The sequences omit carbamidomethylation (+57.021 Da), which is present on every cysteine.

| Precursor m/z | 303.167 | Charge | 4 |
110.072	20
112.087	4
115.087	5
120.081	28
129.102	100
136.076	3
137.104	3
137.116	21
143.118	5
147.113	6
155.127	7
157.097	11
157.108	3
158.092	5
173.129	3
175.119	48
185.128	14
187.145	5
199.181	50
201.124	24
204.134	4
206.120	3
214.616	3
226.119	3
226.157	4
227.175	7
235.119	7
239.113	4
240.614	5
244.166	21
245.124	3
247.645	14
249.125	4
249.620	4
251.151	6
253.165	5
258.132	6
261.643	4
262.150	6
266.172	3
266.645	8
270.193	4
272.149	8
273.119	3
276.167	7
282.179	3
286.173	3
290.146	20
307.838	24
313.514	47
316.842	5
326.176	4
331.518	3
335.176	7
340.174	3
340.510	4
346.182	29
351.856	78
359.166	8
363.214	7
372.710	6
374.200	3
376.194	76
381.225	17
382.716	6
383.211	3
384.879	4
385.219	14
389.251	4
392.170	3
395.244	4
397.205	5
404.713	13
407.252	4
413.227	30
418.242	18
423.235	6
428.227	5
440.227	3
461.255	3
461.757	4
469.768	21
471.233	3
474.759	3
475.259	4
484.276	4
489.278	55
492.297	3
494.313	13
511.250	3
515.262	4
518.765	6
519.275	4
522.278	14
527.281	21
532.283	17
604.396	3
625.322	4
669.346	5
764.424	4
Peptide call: GVDIRHNKDR
Estimated probability: 99%
Competing matches: -
Mods: none
Theoretical neutral mass: 1208.6374 Da
Explained intensity: 46%
Bonds covered: 9 of 9
Protein: Large ribosomal subunit protein eL18 (RPL18, Q07020)
Protein's organism: Homo sapiens
Order not shown by the fragments: none
Annotation:
175.12,y1
290.15,y2
418.24,y3
532.28,y4
266.65,y4^2
669.35,y5
335.18,y5^2
413.23,y6^2
469.77,y7^2
313.51,y7^3
527.28,y8^2
351.86,y8^3
384.88,y9^3
157.10,b2
157.11,y1-H2O
158.09,y1-NH3
273.12,y2-NH3
515.26,y4-NH3
258.13,y4-NH3^2
404.71,y6-NH3^2
461.26,y7-NH3^2
518.77,y8-NH3^2
262.15,b5-H2O^2
129.10,a2
270.19,internal-IR
385.22,internal-DIR
407.25,internal-IRH
522.28,internal-DIRH
110.07,immonium H
112.09,immonium R-NH3

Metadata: The analysed material came from Homo sapiens. The sample: material: FFPE prostate tissue; extract: whole cell protein extract; method: super-SILAC spike-in, SAX fractionation, Q Exactive. Digestion of the proteins employed trypsin. Which fragmentation method? HCD.